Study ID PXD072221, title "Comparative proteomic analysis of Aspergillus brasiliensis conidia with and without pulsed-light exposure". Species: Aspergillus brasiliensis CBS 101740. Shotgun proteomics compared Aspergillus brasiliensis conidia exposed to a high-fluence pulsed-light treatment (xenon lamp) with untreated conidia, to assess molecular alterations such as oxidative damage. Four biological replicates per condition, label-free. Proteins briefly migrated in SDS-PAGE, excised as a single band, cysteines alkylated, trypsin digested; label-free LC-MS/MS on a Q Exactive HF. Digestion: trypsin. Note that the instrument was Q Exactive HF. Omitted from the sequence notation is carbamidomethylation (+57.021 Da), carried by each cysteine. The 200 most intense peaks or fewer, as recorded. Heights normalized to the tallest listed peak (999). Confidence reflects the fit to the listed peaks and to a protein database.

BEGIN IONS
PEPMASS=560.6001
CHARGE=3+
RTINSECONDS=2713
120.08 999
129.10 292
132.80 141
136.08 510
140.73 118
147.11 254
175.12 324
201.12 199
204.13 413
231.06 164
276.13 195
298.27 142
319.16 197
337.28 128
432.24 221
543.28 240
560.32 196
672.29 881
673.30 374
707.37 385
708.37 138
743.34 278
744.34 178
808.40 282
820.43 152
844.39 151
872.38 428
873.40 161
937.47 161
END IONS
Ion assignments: Imm-F (120.08); b6 (672.29); b8 (872.38); y2 (204.13); y6 (707.37); b6 M+1 (673.30); y1-H2O (129.10); y7 (808.40); b7 (743.34); y1 (147.11); y5-NH3 (543.28); y4 (432.24); y3 (319.16); int. FQ (276.13); b7 M+1 (744.34); y8 (937.47); y6 M+1 (708.37)
Best match: DRDLGDAETFQLDGK
Assignment confidence: secure, 99%
Modified residues: none
Molecular formula: C70H110N20O28
Theoretical neutral mass: 1678.7798 Da
Backbone bonds with an ion: 8 of 14
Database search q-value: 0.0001
Organism: Aspergillus brasiliensis
Stretches of unproven order: D1-D6, F10-Q11